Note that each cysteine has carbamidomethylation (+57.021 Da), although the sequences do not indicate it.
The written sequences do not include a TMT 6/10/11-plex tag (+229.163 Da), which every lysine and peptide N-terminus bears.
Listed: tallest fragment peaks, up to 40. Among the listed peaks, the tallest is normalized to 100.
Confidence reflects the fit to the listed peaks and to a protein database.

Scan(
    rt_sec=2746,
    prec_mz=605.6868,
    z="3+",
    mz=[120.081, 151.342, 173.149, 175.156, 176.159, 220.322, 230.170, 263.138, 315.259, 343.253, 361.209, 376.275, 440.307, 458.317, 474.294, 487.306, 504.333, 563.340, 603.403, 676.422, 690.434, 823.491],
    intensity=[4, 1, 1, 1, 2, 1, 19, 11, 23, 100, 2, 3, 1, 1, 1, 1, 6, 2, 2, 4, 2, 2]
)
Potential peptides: {"IYGIFSSQSVQK": 0.99}
PTMs: only the fixed ones
Intensity explained: 88%
Backbone bonds with an ion: 8 of 11
Observed mass: 1814.039 Da
Identified fragments: immonium F (120.081); cleaved tag (230.170); a1 (315.259); b1 (343.253); y1 (376.275); y2-NH3 (487.306); y2 (504.333); b3 (563.340); y3 (603.403); b4 (676.422); y4 (690.434); b5 (823.491)

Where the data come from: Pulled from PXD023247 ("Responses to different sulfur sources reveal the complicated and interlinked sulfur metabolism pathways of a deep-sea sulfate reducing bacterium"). This sample is of Oceanidesulfovibrio marinus origin. The protease here was trypsin. The instrument in this experiment was Q Exactive Plus; ions were fragmented by HCD.